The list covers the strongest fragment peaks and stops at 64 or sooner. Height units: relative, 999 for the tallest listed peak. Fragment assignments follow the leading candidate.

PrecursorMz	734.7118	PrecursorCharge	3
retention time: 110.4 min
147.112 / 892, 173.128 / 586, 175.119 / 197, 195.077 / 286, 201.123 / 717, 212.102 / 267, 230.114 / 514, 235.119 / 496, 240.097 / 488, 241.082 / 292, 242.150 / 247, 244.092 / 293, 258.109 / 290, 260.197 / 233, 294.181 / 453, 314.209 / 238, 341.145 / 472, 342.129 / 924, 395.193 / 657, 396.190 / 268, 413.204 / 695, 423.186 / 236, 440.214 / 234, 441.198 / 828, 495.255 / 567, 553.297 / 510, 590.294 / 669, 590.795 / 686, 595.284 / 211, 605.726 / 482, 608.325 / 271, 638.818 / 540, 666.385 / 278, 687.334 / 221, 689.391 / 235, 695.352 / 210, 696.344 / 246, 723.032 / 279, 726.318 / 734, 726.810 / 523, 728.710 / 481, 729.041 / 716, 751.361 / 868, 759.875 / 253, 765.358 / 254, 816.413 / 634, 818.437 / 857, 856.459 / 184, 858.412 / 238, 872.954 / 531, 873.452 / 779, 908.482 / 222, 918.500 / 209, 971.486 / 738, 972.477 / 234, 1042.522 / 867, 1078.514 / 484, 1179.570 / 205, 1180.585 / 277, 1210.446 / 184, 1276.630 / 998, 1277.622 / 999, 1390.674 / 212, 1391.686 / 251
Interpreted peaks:
ion	m/z
y1+	147.112
int. TV-CO	173.128
int. TV	201.123
int. NP	212.102
a2+	230.114
int. PH	235.119
b2-H2O+	240.097
b2-NH3+	241.082
int. LQ	242.150
b2+	258.109
y2+	294.181
int. TVL	314.209
b3-H2O+	341.145
b3-NH3+	342.129
b4-H2O+	440.214
b4-NH3+	441.198
y4+	495.255
b5-H2O+	553.297
y10++	590.294
y10++ M+1	590.795
y11++	638.818
b6-H2O+	666.385
y12-NH3++	687.334
parent-H2O+++	728.710
parent-NH3+++	729.041
y13-NH3++	751.361
y13++	759.875
y14++	816.413
y7+	856.459
y15++	872.954
y15++ M+1	873.452
b8-H2O+	908.482
y8+	971.486
y9+	1042.522
y10+	1179.570
y11+	1276.630
y11+ M+1	1277.622
y12+	1390.674
y12+ M+1	1391.686
Possible peptides:
1. QETVLLQNPHADFTINSFK	99%
Modifications: none; Chemical formula: C99H152N26O31; Theoretical neutral mass: 2201.1117 Da; Precursor mass error: +0.9 ppm; Intensity explained: 70%; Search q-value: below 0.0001; Observed mass: 2201.114 Da

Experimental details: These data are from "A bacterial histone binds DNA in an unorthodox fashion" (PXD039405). The sample: organism: Bdellovibrio bacteriovorus; material: cells; extract: whole cell extract; method: Q Exactive, HCD, 120 min gradient. Digested with trypsin. MS/MS fragmentation: HCD.